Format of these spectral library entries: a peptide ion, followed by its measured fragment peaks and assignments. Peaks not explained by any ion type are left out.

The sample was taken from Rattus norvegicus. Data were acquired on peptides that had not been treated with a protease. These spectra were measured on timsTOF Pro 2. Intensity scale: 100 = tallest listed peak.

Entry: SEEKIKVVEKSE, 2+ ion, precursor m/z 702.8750
569.309 1 b5-H2O
587.294 2 b5
814.456 2 b7
818.443 3 y7
913.540 1 b8
931.528 2 y8
1042.572 4 b9
1059.592 2 y9
1170.672 8 b10
1188.681 3 y10
1257.684 8 b11
1404.746 100 parent
Conf.: near certain

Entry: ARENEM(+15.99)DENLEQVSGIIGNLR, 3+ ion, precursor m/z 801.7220
459.262 27 y4
472.203 8 DENL internal
572.339 47 y5
600.264 8 b5
685.434 6 y6
742.450 48 y7
779.321 5 b13-NH3²⁺
787.835 15 b13²⁺
811.463 3 y8-H2O
829.483 100 y8
851.365 3 b15-NH3²⁺
862.325 7 b7
928.550 51 y9
991.376 10 b8
1038.607 7 y10-H2O
1056.610 33 y10
1105.411 23 b9
1185.644 13 y11
1218.495 43 b10
1329.517 7 b11-H2O
1347.544 45 b11
1458.556 15 b12-NH3
1475.623 30 b12
1510.652 8 b13-CH4SO
1814.788 4 b16-NH3
Conf.: near certain

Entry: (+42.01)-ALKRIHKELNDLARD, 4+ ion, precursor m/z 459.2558
361.178 100 y3
474.254 75 y4
494.304 11 b4-NH3
500.799 9 b8-H2O²⁺
501.295 12 b8-NH3²⁺
511.315 14 b4
536.621 15 y13³⁺
537.256 11 y9²⁺
567.655 11 b14³⁺
574.325 11 y14³⁺
589.291 51 y5
623.381 9 b10²⁺
685.331 10 y6-H2O
703.329 36 y6
740.380 10 y12²⁺
816.412 11 y7
889.548 26 b7
945.472 9 y8
1018.608 86 b8
1343.759 73 b11-NH3
1360.764 45 b11
Conf.: near certain

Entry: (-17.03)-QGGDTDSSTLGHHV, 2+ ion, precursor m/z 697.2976
424.148 16 b5-H2O
442.147 46 b5
449.221 32 y4
539.169 14 b6-H2O
557.177 13 b6
562.293 34 y5
644.212 58 b7
663.331 47 y6
750.379 40 y7
837.413 100 y8
952.443 39 y9
1053.477 65 y10
Conf.: near certain